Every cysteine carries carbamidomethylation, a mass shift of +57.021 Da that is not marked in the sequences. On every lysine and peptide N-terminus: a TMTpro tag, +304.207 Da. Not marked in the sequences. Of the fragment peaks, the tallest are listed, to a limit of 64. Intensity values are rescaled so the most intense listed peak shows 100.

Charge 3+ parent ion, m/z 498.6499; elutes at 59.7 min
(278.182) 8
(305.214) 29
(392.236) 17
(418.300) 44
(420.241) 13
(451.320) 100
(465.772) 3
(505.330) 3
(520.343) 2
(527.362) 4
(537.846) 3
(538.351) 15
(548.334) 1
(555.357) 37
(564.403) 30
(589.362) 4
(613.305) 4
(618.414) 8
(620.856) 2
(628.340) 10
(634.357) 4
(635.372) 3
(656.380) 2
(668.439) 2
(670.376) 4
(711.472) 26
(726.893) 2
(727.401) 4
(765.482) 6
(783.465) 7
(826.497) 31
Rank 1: IHLDFLK [near certain, 99%]
Precursor mass error: +1.1 ppm
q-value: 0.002
Protein: Platelet-derived growth factor receptor alpha (PDGFRA, P16234)
Protein positions: 965-971
Order not fixed by the main ion series: none
Fragment ions: y1 +K = 451.320, y2 +L = 564.403, y3 +F = 711.472, y4 +D = 826.497, b1 +I = 418.300, b2 +H = 555.357, b2++ = 278.182, b3 +L = 668.439, b4 +D = 783.465, b4++ = 392.236, b5++ +F = 465.772, a2 = 527.362, cleaved tag = 305.214

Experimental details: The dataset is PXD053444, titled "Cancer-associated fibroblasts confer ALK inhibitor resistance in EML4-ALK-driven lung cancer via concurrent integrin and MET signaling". The sample originates from Homo sapiens. The sample: run type: fraction series; extract: whole proteome (no phospho-enrichment); tmt channels: vehicle (DMSO) or ALK inhibitor (AL1), monoculture or coculture with fibroblasts, 4 replicates each; fraction: 02. Proteins were proteolysed with trypsin. Acquired on Q Exactive.